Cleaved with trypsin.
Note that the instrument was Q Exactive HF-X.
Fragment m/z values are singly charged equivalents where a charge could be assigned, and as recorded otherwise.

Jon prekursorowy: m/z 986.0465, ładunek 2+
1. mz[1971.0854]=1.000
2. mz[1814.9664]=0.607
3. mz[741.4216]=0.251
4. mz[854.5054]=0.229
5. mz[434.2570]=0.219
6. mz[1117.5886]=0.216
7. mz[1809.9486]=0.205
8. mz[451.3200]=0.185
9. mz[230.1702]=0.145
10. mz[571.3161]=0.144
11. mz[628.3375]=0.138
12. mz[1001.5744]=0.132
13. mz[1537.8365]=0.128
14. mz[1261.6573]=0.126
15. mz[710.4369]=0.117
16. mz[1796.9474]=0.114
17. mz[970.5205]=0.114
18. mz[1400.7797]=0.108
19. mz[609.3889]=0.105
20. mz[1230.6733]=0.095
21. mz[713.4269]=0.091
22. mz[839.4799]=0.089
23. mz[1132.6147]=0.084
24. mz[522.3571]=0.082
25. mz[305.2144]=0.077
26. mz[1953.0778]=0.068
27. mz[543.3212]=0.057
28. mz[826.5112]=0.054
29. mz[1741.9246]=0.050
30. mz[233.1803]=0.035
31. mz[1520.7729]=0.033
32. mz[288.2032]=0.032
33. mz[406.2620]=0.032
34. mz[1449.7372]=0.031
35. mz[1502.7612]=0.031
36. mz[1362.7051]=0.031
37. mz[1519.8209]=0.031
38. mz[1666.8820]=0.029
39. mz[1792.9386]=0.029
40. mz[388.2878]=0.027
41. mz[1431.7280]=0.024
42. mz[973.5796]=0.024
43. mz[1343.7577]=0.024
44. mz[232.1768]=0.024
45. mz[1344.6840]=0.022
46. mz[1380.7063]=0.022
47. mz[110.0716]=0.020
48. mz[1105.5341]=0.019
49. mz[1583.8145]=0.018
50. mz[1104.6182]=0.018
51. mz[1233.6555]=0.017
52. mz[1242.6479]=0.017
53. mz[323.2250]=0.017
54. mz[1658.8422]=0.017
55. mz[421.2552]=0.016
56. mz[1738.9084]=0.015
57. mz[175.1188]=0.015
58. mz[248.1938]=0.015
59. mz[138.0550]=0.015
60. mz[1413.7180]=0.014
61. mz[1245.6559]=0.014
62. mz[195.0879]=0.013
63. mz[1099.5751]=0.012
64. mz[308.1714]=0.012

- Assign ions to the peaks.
  * 110.0716 = imm(H)
* 195.0879 = int. HG
* 305.2144 = cleaved tag
* 308.1714 = int. HGL
* 406.2620 = a1
* 421.2552 = int. HGLI
* 434.2570 = b1
* 451.3200 = y1
* 522.3571 = y2
* 543.3212 = a2
* 571.3161 = b2
* 609.3889 = y3
* 628.3375 = b3
* 710.4369 = y4
* 713.4269 = a4
* 741.4216 = b4
* 826.5112 = a5
* 839.4799 = y5
* 854.5054 = b5
* 970.5205 = y6
* 973.5796 = a6
* 1001.5744 = b6
* 1099.5751 = y7-H2O
* 1104.6182 = a7
* 1117.5886 = y7
* 1132.6147 = b7
* 1230.6733 = y8
* 1233.6555 = a8
* 1261.6573 = b8
* 1343.7577 = y9
* 1344.6840 = b9-H2O
* 1362.7051 = b9
* 1400.7797 = y10
* 1431.7280 = b10-H2O
* 1449.7372 = b10
* 1502.7612 = b11-H2O
* 1519.8209 = y11-H2O
* 1520.7729 = b11
* 1537.8365 = y11
* 1971.0854 = precursor

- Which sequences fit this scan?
  #1 [+304.2071]-EHGLIFMETSAK[+304.2071] - almost certain, 99%

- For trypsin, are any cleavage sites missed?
  None present.

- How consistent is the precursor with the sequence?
  Calculated m/z 986.0469 implies an error of -0.4 ppm.

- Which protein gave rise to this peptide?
  Ras-related protein Rab-2A (RAB2A, A0A9F2NVW0), residues 140 to 151.

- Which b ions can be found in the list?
  b1, b2, b3, b4, b5, b6, b7, b8, b9, b10 and b11.